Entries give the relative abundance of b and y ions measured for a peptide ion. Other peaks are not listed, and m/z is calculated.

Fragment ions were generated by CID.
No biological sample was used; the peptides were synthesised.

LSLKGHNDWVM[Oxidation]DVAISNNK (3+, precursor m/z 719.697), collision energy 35
201.123 [1%] <b2>
261.156 [5%] <y2>
288.161 [1%] <y5++>
314.207 [1%] <b3>
373.214 [2%] <y7++>
375.199 [9%] <y3>
430.727 [3%] <y8++>
433.230 [14%] <b8++>
442.302 [5%] <b4>
462.231 [46%] <y4>
499.324 [6%] <b5>
504.245 [13%] <y9++>
526.270 [22%] <b9++>
553.779 [14%] <y10++>
575.315 [71%] <y5>
575.804 [71%] <b10++>
636.383 [16%] <b6>
646.352 [100%] <y6>
649.322 [36%] <b11++>
745.420 [27%] <y7>
750.426 [9%] <b7>
756.369 [69%] <b13++>
761.354 [9%] <y13++>
791.888 [68%] <b14++>
829.883 [8%] <y14++>
848.430 [69%] <b15++>
858.394 [22%] <y15++>
860.447 [40%] <y8>
865.453 [20%] <b8>
891.946 [18%] <b16++>
922.441 [18%] <y16++>
948.967 [14%] <b17++>
978.983 [13%] <y17++>
1005.989 [13%] <b18++>
1007.483 [67%] <y9>
1022.499 [6%] <y18++>
1051.532 [9%] <b9>
1106.551 [16%] <y10>
1150.600 [10%] <b10>
1292.630 [6%] <y11>
1297.636 [1%] <b11>
1407.657 [2%] <y12>
1412.663 [1%] <b12>
1511.731 [1%] <b13>
1521.700 [1%] <y13>

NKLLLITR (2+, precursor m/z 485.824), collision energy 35
175.119 [2%] <y1>
235.160 [2%] <b4++>
243.145 [25%] <b2>
276.167 [6%] <y2>
291.702 [1%] <b5++>
308.213 [1%] <y5++>
348.244 [1%] <b6++>
356.229 [37%] <b3>
364.755 [1%] <y6++>
389.251 [16%] <y3>
398.768 [1%] <b7++>
428.803 [14%] <y7++>
469.313 [29%] <b4>
502.335 [36%] <y4>
582.397 [7%] <b5>
615.419 [100%] <y5>
695.481 [4%] <b6>
728.503 [100%] <y6>
796.529 [2%] <b7>
856.598 [1%] <y7>

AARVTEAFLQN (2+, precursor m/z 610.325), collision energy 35
261.119 [10%] <y2>
299.183 [3%] <b3>
350.193 [1%] <b7++>
374.203 [18%] <y3>
398.251 [3%] <b4>
423.727 [7%] <b8++>
480.269 [47%] <b9++>
499.299 [9%] <b5>
521.272 [13%] <y4>
539.288 [1%] <y9++>
544.298 [100%] <b10++>
592.309 [15%] <y5>
628.341 [20%] <b6>
699.378 [35%] <b7>
721.352 [4%] <y6>
822.399 [2%] <y7>
846.447 [80%] <b8>
921.468 [2%] <y8>
959.531 [56%] <b9>
1077.569 [1%] <y9>
1087.589 [4%] <b10>

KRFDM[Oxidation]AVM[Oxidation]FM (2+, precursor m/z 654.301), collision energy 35
285.203 [8%] <b2>
297.127 [23%] <y2>
383.189 [2%] <b6++>
432.272 [8%] <b3>
432.723 [8%] <b7++>
444.162 [29%] <y3>
506.241 [42%] <b8++>
543.231 [6%] <y4>
547.299 [100%] <b4>
579.775 [88%] <b9++>
590.253 [58%] <y9++>
694.334 [8%] <b5>
761.303 [30%] <y6>
765.371 [11%] <b6>
864.440 [58%] <b7>
876.330 [2%] <y7>
1011.475 [24%] <b8>
1023.398 [3%] <y8>
1158.543 [1%] <b9>
1179.500 [5%] <y9>

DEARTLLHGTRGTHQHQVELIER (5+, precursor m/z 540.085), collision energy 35
152.584 [1%] <y2++>
175.119 [9%] <y1>
209.126 [1%] <y3++>
236.611 [1%] <b4++>
245.077 [4%] <b2>
287.135 [2%] <b5++>
304.162 [13%] <y2>
316.114 [1%] <b3>
330.190 [12%] <y5++>
343.677 [6%] <b6++>
365.524 [1%] <b10+++>
379.724 [4%] <y6++>
384.544 [2%] <y9+++>
400.219 [3%] <b7++>
417.246 [33%] <y3>
417.558 [33%] <b11+++>
430.230 [3%] <y10+++>
436.565 [3%] <b12+++>
443.753 [4%] <y7++>
468.749 [10%] <b8++>
470.248 [3%] <b13+++>
472.215 [4%] <b4>
482.920 [14%] <y12+++>
512.283 [27%] <y8++>
530.330 [45%] <y4>
547.783 [4%] <b10++>
558.620 [14%] <b15+++>
568.636 [6%] <y14+++>
573.263 [6%] <b5>
576.312 [6%] <y9++>
625.834 [8%] <b11++>
633.330 [100%] <y16+++>
644.841 [10%] <y10++>
654.344 [2%] <b12++>
659.372 [94%] <y5>
671.024 [30%] <y17+++>
686.347 [19%] <b6>
695.365 [2%] <y11++>
704.868 [2%] <b13++>
708.719 [5%] <y18+++>
742.401 [3%] <y19+++>
758.441 [38%] <y6>
760.725 [15%] <b20+++>
773.398 [14%] <b14++>
794.435 [1%] <y20+++>
798.419 [3%] <b21+++>
799.431 [31%] <b7>
818.114 [1%] <y21+++>
837.427 [36%] <b15++>
841.433 [1%] <b22+++>
852.450 [1%] <y14++>
861.128 [1%] <y22+++>
880.961 [1%] <y15++>
886.499 [5%] <y7>
905.956 [3%] <b16++>
936.490 [1%] <b8>
949.491 [1%] <y16++>
993.511 [1%] <b9>
1019.520 [1%] <b18++>
1023.558 [1%] <y8>
1062.575 [1%] <y18++>
1084.041 [1%] <b19++>
1094.559 [1%] <b10>
1151.617 [1%] <y9>
1446.745 [1%] <y12>

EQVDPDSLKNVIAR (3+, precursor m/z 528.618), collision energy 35
175.119 [1%] <y1>
180.124 [1%] <y3++>
246.156 [1%] <y2>
258.108 [1%] <b2>
286.679 [1%] <y5++>
350.727 [1%] <y6++>
357.177 [1%] <b3>
359.240 [9%] <y3>
407.269 [5%] <y7++>
450.785 [3%] <y8++>
458.309 [1%] <y4>
472.204 [3%] <b4>
506.751 [2%] <b9++>
508.298 [3%] <y9++>
556.825 [100%] <y10++>
569.257 [1%] <b5>
572.352 [3%] <y5>
613.307 [1%] <b11++>
614.338 [89%] <y11++>
663.872 [41%] <y12++>
684.284 [1%] <b6>
700.446 [3%] <y6>
705.367 [1%] <b13++>
727.902 [1%] <y13++>
771.316 [1%] <b7>
813.531 [4%] <y7>
884.400 [1%] <b8>
900.562 [1%] <y8>
1012.495 [1%] <b9>

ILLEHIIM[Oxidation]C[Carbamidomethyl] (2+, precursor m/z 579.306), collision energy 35
179.048 [18%] <y1>
227.175 [23%] <b2>
326.084 [98%] <y2>
340.259 [3%] <b3>
439.168 [26%] <y3>
466.222 [30%] <y7++>
469.302 [3%] <b4>
490.286 [2%] <b8++>
552.252 [8%] <y4>
606.361 [2%] <b5>
689.311 [8%] <y5>
719.445 [24%] <b6>
818.354 [4%] <y6>
832.529 [100%] <b7>
931.438 [51%] <y7>
979.565 [60%] <b8>

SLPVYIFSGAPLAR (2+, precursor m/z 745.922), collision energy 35
246.156 [1%] <y2>
298.176 [1%] <b3>
359.240 [1%] <y3>
397.245 [2%] <b4>
409.730 [1%] <y8++>
456.293 [49%] <y4>
466.272 [1%] <y9++>
527.330 [11%] <y5>
547.803 [1%] <y10++>
560.308 [4%] <b5>
584.352 [29%] <y6>
597.338 [1%] <y11++>
645.864 [100%] <y12++>
671.383 [17%] <y7>
673.392 [9%] <b6>
702.406 [1%] <y13++>
818.452 [27%] <y8>
820.460 [5%] <b7>
907.492 [9%] <b8>
931.536 [13%] <y9>
964.514 [4%] <b9>
1035.551 [19%] <b10>
1094.599 [9%] <y10>
1132.604 [1%] <b11>
1193.668 [1%] <y11>
1245.688 [2%] <b12>
1290.720 [3%] <y12>
1316.725 [2%] <b13>

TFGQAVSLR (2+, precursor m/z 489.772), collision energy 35
175.119 [5%] <y1>
249.123 [24%] <b2>
273.174 [1%] <y5++>
288.203 [8%] <y2>
306.145 [3%] <b3>
337.203 [1%] <y6++>
365.714 [2%] <y7++>
375.235 [22%] <y3>
434.203 [9%] <b4>
439.248 [6%] <y8++>
474.303 [16%] <y4>
505.241 [4%] <b5>
545.341 [20%] <y5>
604.309 [9%] <b6>
673.399 [7%] <y6>
691.341 [3%] <b7>
730.421 [100%] <y7>
804.425 [6%] <b8>
877.489 [1%] <y8>

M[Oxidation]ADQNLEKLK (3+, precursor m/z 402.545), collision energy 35
147.113 [6%] <y1>
194.650 [3%] <y3++>
219.080 [11%] <b2>
259.171 [6%] <y4++>
260.197 [6%] <y2>
315.713 [14%] <y5++>
334.107 [6%] <b3>
388.292 [14%] <y3>
436.764 [25%] <y7++>
462.165 [5%] <b4>
473.719 [1%] <b8++>
494.277 [100%] <y8++>
517.334 [35%] <y4>
529.796 [54%] <y9++>
530.261 [33%] <b9++>
576.208 [24%] <b5>
630.419 [4%] <y5>
689.292 [2%] <b6>
744.461 [1%] <y6>
818.335 [3%] <b7>
946.430 [1%] <b8>

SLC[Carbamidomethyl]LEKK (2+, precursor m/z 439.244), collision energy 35
147.113 [8%] <y1>
201.123 [15%] <b2>
259.171 [1%] <y4++>
275.208 [40%] <y2>
339.186 [34%] <y5++>
361.154 [12%] <b3>
366.191 [1%] <b6++>
395.728 [13%] <y6++>
404.250 [8%] <y3>
474.238 [5%] <b4>
517.334 [24%] <y4>
603.281 [21%] <b5>
677.365 [100%] <y5>
731.376 [2%] <b6>
790.449 [1%] <y6>